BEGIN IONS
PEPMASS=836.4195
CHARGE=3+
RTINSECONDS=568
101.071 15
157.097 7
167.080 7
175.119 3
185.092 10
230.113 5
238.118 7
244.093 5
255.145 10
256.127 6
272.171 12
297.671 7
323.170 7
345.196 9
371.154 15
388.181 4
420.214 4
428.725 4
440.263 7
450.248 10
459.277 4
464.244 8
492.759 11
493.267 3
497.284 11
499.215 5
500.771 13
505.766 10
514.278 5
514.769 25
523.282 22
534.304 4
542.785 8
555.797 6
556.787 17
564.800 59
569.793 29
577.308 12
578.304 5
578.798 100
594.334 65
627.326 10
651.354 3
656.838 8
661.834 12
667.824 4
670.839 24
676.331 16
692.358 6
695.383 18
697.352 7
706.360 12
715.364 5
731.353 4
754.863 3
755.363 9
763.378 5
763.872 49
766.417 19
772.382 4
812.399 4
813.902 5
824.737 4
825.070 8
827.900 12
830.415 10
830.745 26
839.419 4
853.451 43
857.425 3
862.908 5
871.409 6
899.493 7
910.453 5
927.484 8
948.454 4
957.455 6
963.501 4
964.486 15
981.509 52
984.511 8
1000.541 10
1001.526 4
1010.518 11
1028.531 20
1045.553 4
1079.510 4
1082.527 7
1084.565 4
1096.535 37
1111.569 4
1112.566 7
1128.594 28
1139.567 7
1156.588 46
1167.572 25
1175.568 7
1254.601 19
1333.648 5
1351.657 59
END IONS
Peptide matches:
  [TMT6plex]-DRPSGGGATQPSAN[Deamidated]QSATPGPAPR [0.99]
PTMs: a TMT 6/10/11-plex tag on the N-terminus and deamidation on N14
Formula: C100[13C]4H168N33[15N]O38
Calculated monoisotopic mass: 2506.2363 Da
Error: +0.1 ppm
Explained intensity: 80%
Bond coverage: 17 of 23
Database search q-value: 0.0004
Protein: Apoptotic chromatin condensation inducer 1 (ACIN1, A0A8V0XM45)
Location: 941-964
Order not fixed by the main ion series: R2-G7, P21-A22
Peak annotations: 578.798 -> b10²⁺, 594.334 -> y6, 1351.657 -> y14, 981.509 -> y10, 763.872 -> b14²⁺, 1156.588 -> b10, 853.451 -> y9, 1096.535 -> y11, 569.793 -> b10-H2O²⁺, 1128.594 -> a10, 830.745 -> prec-NH3³⁺, 514.769 -> b9²⁺, 1167.572 -> y12, 670.839 -> b12²⁺, 1028.531 -> b9, 1254.601 -> y13, 766.417 -> y8, 695.383 -> y7, 676.331 -> y14²⁺, 964.486 -> y10-NH3, 371.154 -> PSAN[Deamidated] internal, 101.071 -> Q immonium, 706.360 -> b13²⁺, 827.900 -> b15²⁺, 577.308 -> y6-NH3, 661.834 -> b12-H2O²⁺, 272.171 -> y2, 497.284 -> y5, 1010.518 -> b9-H2O, 627.326 -> b11²⁺, 255.145 -> y2-NH3, 1000.541 -> a9, 830.415 -> prec-H2O³⁺, 505.766 -> b9-H2O²⁺, 185.092 -> PS internal, 345.196 -> b1, 755.363 -> b14-NH3²⁺, 464.244 -> b8²⁺, 927.484 -> b8, 697.352 -> b13-H2O²⁺, 899.493 -> a8, 323.170 -> PGPA internal, 157.097 -> PS-CO internal, 167.080 -> PS-H2O internal, 440.263 -> y4, 238.118 -> PSA-H2O internal, 1139.567 -> b10-NH3, 297.671 -> y6²⁺, 957.455 -> b18²⁺, 256.127 -> PSA internal, 871.409 -> b16²⁺, 244.093 -> N[Deamidated]Q internal, 1333.648 -> y14-H2O, 862.908 -> b16-NH3²⁺, 910.453 -> b8-NH3, 230.113 -> TQ internal, 499.215 -> PSAN[Deamidated]Q internal, 428.725 -> b7²⁺, 839.419 -> b7-NH3, 420.214 -> b7-NH3²⁺, 963.501 -> y10-H2O, 1079.510 -> y11-NH3, 388.181 -> QSAT internal, 948.454 -> b18-H2O²⁺, 731.353 -> y15-H2O²⁺, 667.824 -> y14-NH3²⁺, 175.119 -> y1, 754.863 -> b14-H2O²⁺

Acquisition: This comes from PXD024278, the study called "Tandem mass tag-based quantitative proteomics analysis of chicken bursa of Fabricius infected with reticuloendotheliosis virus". organism=Gallus gallus. The study examines how reticuloendotheliosis virus infection changes the proteome of the chicken bursa of Fabricius over time. Uninfected control chickens were compared with chickens 7, 14, 21 and 28 days after intraperitoneal infection, three chickens per group, using TMT labelling with all groups pooled in each multiplexed set. The sample: strain: specific-pathogen-free chicken; material: bursa of Fabricius; fraction: 5. The peptides result from digestion with trypsin. Fragment spectra were generated by HCD and measured on Q Exactive Plus.